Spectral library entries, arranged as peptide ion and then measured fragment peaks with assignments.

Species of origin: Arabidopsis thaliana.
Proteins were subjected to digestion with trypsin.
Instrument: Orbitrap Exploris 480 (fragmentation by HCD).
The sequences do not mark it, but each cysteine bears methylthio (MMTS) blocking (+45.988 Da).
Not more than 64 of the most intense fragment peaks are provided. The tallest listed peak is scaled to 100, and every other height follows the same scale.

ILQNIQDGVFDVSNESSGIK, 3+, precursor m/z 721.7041
(821.402,100.0) (y8)
(120.081,86.3) (F immonium)
(1035.498,40.8) (y10)
(1182.566,34.6) (y11)
(920.471,30.4) (y9)
(734.369,27.3) (y7)
(263.103,23.2) (int(FD))
(491.284,23.2) (y5)
(469.278,22.4) (b4)
(227.296,20.9)
(882.468,20.8) (b8)
(147.113,20.3) (y1)
(582.364,18.1) (b5)
(620.329,17.1) (y6)
(129.102,15.9) (y1-H2O)
(199.181,15.0) (a2)
(356.194,13.3) (int(LQN))
(355.234,11.5) (b3)
(404.251,11.4) (y4)
(187.109,11.2) (int(VS))
(244.094,10.0) (int(QD))
(227.177,10.0) (b2)
(130.087,9.5) (y1-NH3)
(286.141,8.8)
(317.219,8.6) (y3)
(228.135,8.3) (int(NI))
(235.109,8.1) (int(FD-CO))
(1165.553,8.0)
(981.539,7.9) (b9)
(215.103,7.7) (int(DV))
(452.251,7.3) (b4-NH3)
(865.448,7.3) (b8-NH3)
(662.282,7.0)
(803.392,6.8) (y8-H2O)
(187.145,6.5)
(243.110,6.5) (int(QN))
(136.076,6.4)
(1243.637,6.3) (b11)
(554.368,6.2) (a5)
(565.336,6.2) (b5-NH3)
(964.513,6.1) (b9-NH3)
(130.065,6.0)
(441.739,6.0)
(804.383,5.8) (y8-NH3)
(242.151,5.6) (int(LQ))
(362.173,5.5) (int(VFD))
(200.140,5.4) (int(NI-CO))
(693.402,5.4)
(1017.479,5.2) (y10-H2O)
(372.187,5.0)
(828.436,5.0)
(272.125,4.9) (int(DGV))
(175.120,4.6)
(752.360,4.5)
(355.162,4.3)
(331.126,4.2) (int(SNE))
(710.421,4.1) (b6)
(896.424,4.1) (y17-NH3++)
(311.174,4.0)
(1044.457,3.9)
(854.485,3.9)
(202.083,3.8) (int(SN))
(868.456,3.8)
(775.359,3.6)
Probability: 99%

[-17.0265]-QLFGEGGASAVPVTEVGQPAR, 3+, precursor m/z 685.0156
(1053.571,100.0) (y10)
(120.081,71.1) (F immonium)
(857.450,56.0) (y8)
(528.290,45.6) (y5)
(903.506,28.7)
(627.358,27.5) (y6)
(169.134,25.6)
(353.183,24.6)
(372.193,23.0) (b3)
(748.379,20.6)
(325.188,19.0)
(672.301,18.7) (b7)
(197.129,18.6) (a2)
(527.289,18.4) (y10++)
(334.140,17.9) (int(FGE))
(747.376,17.9)
(902.504,17.0)
(789.420,16.5)
(429.214,16.4) (b4)
(187.072,16.4) (int(GE))
(756.400,16.2) (y7)
(343.210,15.5) (y3)
(646.328,13.9)
(219.150,12.9)
(227.300,12.8)
(1122.539,12.4)
(743.335,11.7) (b8)
(558.257,11.3) (b5)
(956.520,10.3) (y9)
(934.460,10.0)
(175.119,9.4) (y1)
(247.145,9.3)
(1016.589,8.4)
(244.093,8.0) (int(GEG))
(298.176,8.0) (int(PVT))
(788.418,7.9)
(136.076,7.7)
(344.158,7.3)
(812.358,7.2) (b9-H2O)
(466.267,7.1)
(816.426,7.0)
(883.397,6.6) (b10-H2O)
(427.218,6.4) (int(PVTE))
(205.098,6.4) (int(FG))
(326.147,6.3)
(1021.490,6.1)
(231.098,6.0) (int(TE))
(425.215,5.9)
(443.225,5.8)
(901.503,5.8)
(280.166,5.6) (int(PVT-H2O))
(159.092,5.5)
(1015.591,5.5)
(147.113,5.4)
(301.114,5.3) (int(GEGG))
(391.163,5.3) (int(FGEG))
(255.110,5.3)
(471.263,5.1) (y4)
(1020.487,5.1)
(933.451,5.1)
(415.231,5.0)
(416.290,4.8)
(615.280,4.5) (b6)
(1035.565,4.5) (y10-H2O)
Probability: 99%

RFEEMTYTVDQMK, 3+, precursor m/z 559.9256
(136.076,100.0) (Y immonium)
(562.263,51.6) (b4)
(721.356,41.9) (y6)
(693.304,32.2) (b5)
(129.102,28.4) (y1-H2O)
(794.351,27.5) (b6)
(521.240,26.6) (y4)
(776.341,24.8) (b6-H2O)
(147.113,23.6) (y1)
(620.308,23.1) (y5)
(779.395,21.0)
(120.081,20.1) (F immonium)
(315.203,19.3)
(785.361,15.2)
(130.087,15.0) (y1-NH3)
(159.077,13.9)
(175.087,13.2)
(237.124,12.7) (int(TY-CO))
(718.400,12.4)
(228.098,12.3)
(227.301,12.2)
(665.306,12.1) (a5)
(173.129,12.0) (int(TV-CO))
(766.355,11.7) (a6)
(278.153,11.7) (y2)
(884.422,11.4) (y7)
(750.322,10.5)
(534.269,10.2) (a4)
(201.124,10.0) (int(TV))
(210.088,10.0)
(943.448,9.7)
(288.119,9.4)
(433.220,9.2) (b3)
(831.485,9.1)
(605.315,9.0)
(175.119,8.9)
(265.119,8.6) (int(TY))
(585.210,8.4)
(246.124,8.2)
(159.092,8.2)
(462.269,8.1)
(244.093,7.9) (int(DQ))
(678.349,7.8)
(389.185,7.5) (y3-NH3)
(343.161,7.4) (int(VDQ))
(957.414,7.4) (b7)
(200.103,7.3)
(131.082,6.9)
(306.160,6.8)
(892.481,6.8)
(186.088,6.5)
(130.065,6.5)
(456.208,6.4)
(929.422,6.2) (a7)
(388.202,6.1) (y3-H2O)
(487.301,5.6)
(406.214,5.4) (y3)
(718.304,5.3)
(985.470,5.3) (y8)
(132.081,5.1)
(388.674,4.7) (b6-H2O++)
(866.410,4.7) (y7-H2O)
(215.139,4.6)
(258.146,4.6)
Probability: 99%

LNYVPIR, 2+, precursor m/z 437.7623
(385.257,100.0) (y3)
(647.389,96.0) (y5)
(761.432,62.0) (y6)
(228.135,48.8) (b2)
(484.325,37.2) (y4)
(175.119,30.2) (y1)
(183.113,24.9)
(136.076,22.4) (Y immonium)
(368.230,22.3) (y3-NH3)
(346.177,19.2)
(211.108,17.9) (b2-NH3)
(445.245,16.8)
(200.140,10.8) (a2)
(391.198,10.0) (b3)
(744.405,9.1) (y6-NH3)
(227.296,6.7)
(183.150,6.7) (int(PI-CO))
(235.145,6.3) (int(YV-CO))
(250.119,6.1) (int(NY-CO))
(332.161,5.2)
(193.132,4.7)
(141.103,4.5)
(211.145,4.5) (int(PI))
(278.114,4.5) (int(NY))
(367.246,4.1) (y3-H2O)
(129.103,3.7)
(467.298,3.0) (y4-NH3)
(374.172,2.9) (b3-NH3)
(271.178,2.8) (y2-NH3)
(377.182,2.7) (int(NYV))
(322.187,2.7)
(350.220,2.7)
(158.093,2.4) (y1-NH3)
(155.118,2.2)
(288.203,2.2) (y2)
(657.371,2.1)
(427.235,2.1)
(194.082,2.0)
(131.118,2.0)
(325.224,2.0)
(298.188,1.9)
(147.113,1.9)
(237.135,1.9)
(760.419,1.8)
(263.140,1.8) (int(YV))
(120.081,1.7)
(244.166,1.6)
(169.098,1.6)
(727.379,1.6)
(136.069,1.5)
(134.045,1.5)
(173.129,1.5)
(364.194,1.4)
(228.171,1.4)
(130.086,1.3)
(630.362,1.3) (y5-NH3)
(233.093,1.3)
(772.406,1.2)
(363.204,1.1) (a3)
(197.129,1.1) (int(VP))
(343.236,1.1)
(315.133,1.1)
(577.350,1.0)
Probability: 99%

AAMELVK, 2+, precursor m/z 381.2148
(619.350,100.0) (y5)
(143.082,58.5) (b2)
(374.175,56.2) (int(MEL))
(690.388,47.9) (y6)
(147.113,46.5) (y1)
(261.091,44.8) (int(ME))
(246.182,40.3) (y2)
(488.310,36.0) (y4)
(173.129,26.4)
(359.265,24.5) (y3)
(129.103,23.3) (y1-H2O)
(227.290,18.0)
(130.087,16.0) (y1-NH3)
(243.135,15.7) (int(EL))
(175.091,13.6) (int(AM-CO))
(332.129,12.8) (int(AME))
(470.298,12.2) (y4-H2O)
(445.213,11.8) (int(AMEL))
(127.087,8.8)
(534.297,8.3)
(185.166,8.2)
(203.085,8.0) (int(AM))
(445.249,7.2)
(199.181,6.9)
(561.289,6.6)
(233.096,6.3) (int(ME-CO))
(619.414,6.0)
(244.167,6.0)
(533.290,5.8)
(215.140,5.8) (int(EL-CO))
(473.244,5.7) (int(MELV))
(218.152,4.7)
(286.178,4.6)
(310.178,4.5) (y5++)
(342.205,4.3) (int(ELV))
(162.415,4.2)
(647.353,4.0)
(349.020,3.9)
(516.285,3.7)
(544.281,3.7)
(234.146,3.4)
(120.081,3.4)
(158.940,3.3)
(143.400,2.8)
Probability: 99%